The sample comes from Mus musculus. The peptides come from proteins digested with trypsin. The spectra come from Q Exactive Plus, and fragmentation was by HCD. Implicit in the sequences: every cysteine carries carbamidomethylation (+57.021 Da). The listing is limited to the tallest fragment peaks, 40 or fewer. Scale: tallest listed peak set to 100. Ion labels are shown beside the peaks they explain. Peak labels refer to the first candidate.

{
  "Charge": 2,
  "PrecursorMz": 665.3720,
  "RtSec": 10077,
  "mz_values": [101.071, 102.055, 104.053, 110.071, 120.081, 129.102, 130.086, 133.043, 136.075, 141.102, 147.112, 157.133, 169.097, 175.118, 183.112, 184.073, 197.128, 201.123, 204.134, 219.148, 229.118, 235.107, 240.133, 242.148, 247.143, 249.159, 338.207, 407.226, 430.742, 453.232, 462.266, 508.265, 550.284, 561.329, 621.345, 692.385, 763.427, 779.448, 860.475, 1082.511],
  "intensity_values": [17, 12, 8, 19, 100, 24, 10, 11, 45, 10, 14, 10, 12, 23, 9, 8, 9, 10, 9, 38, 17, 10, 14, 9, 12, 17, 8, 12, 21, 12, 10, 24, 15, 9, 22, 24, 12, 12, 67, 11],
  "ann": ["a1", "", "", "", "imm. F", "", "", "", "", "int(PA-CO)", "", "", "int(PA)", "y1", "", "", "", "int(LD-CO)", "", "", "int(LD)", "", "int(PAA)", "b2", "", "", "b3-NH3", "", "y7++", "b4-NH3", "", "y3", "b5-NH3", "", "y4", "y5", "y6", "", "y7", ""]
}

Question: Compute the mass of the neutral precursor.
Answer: M = (m/z − 1.00728) × 2 = 1328.729 Da.

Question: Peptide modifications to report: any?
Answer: No modification to report.

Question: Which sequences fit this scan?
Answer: QLLDPAAIFWR
ID confidence: 99%

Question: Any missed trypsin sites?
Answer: There are none.

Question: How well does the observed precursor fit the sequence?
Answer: The expected m/z is 665.3693, making the error +4.0 ppm.

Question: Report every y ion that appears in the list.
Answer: y1, y3, y4, y5, y6 and y7.